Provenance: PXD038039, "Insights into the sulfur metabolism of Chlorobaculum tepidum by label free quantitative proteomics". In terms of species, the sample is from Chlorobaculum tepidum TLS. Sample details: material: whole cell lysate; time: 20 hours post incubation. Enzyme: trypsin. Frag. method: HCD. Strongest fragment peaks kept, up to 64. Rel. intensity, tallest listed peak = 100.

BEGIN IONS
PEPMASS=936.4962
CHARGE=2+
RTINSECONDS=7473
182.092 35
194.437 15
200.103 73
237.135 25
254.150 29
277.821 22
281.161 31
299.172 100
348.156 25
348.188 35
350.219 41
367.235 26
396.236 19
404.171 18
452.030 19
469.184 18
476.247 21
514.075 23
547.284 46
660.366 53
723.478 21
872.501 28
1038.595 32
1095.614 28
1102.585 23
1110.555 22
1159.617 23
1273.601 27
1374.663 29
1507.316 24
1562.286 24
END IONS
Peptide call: QAVLATEGPVM(+15.99)VLAGAGSGK (90%)
PTMs: oxidation on M11
Elemental formula: C80H138N22O27S
Monoisotopic mass: 1870.9822 Da
Error: -2.4 ppm
Matched intensity: 55%
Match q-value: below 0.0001
Organism: Chlorobaculum tepidum
Residues whose order the peaks leave open: Q1-A2, L4-E7, P9-V12, G15-A16, G17-K20
Annotation: 182.09 = b2-H2O+ | 200.10 = b2+ | 254.15 = internal GPV | 281.16 = b3-H2O+ | 299.17 = b3+ | 348.19 = y4+ | 476.25 = y6+ | 547.28 = y7+ | 660.37 = y8+ | 1038.60 = y12-CH4SO+ | 1095.61 = y13-CH4SO+ | 1102.59 = y12+ | 1159.62 = y13+